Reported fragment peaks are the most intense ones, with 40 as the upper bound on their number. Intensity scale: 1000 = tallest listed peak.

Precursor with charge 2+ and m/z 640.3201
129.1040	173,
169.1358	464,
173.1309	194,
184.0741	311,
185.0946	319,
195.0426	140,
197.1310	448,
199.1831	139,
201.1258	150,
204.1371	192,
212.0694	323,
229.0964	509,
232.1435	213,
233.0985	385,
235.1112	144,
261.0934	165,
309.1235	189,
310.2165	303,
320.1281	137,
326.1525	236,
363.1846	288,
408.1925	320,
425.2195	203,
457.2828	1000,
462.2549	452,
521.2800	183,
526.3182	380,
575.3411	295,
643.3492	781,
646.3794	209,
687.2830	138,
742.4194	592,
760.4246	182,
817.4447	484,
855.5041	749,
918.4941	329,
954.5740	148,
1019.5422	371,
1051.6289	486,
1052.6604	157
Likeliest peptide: EMTTGNAIVMGR
Chance of being right: 99%
Mods: none | Calculated monoisotopic mass: 1278.6060 Da | Error: +15.3 ppm | Backbone bonds with an ion: 9 of 11 | Observed mass: 1278.626 Da | Order not shown by the fragments: E1-M2, G11-R12
Ions assigned:
129.1040	173 n/a,
169.1358	464 n/a,
173.1309	194 n/a,
184.0741	311 n/a,
185.0946	319 n/a,
195.0426	140 n/a,
197.1310	448 n/a,
199.1831	139 n/a,
201.1258	150 n/a,
204.1371	192 n/a,
212.0694	323 n/a,
229.0964	509 n/a,
232.1435	213 y2,
233.0985	385 a2,
235.1112	144 n/a,
261.0934	165 b2,
309.1235	189 n/a,
310.2165	303 n/a,
320.1281	137 n/a,
326.1525	236 n/a,
363.1846	288 y3,
408.1925	320 n/a,
425.2195	203 n/a,
457.2828	1000 n/a,
462.2549	452 y4,
521.2800	183 n/a,
526.3182	380 n/a,
575.3411	295 y5,
643.3492	781 n/a,
646.3794	209 y6,
687.2830	138 b7-H2O,
742.4194	592 n/a,
760.4246	182 y7,
817.4447	484 y8,
855.5041	749 n/a,
918.4941	329 y9,
954.5740	148 n/a,
1019.5422	371 y10,
1051.6289	486 n/a,
1052.6604	157 n/a

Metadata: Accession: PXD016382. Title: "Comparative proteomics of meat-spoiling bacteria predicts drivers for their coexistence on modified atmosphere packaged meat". Proteolytic enzyme: trypsin. Fragmentation by HCD; spectra measured on Q Exactive HF-X.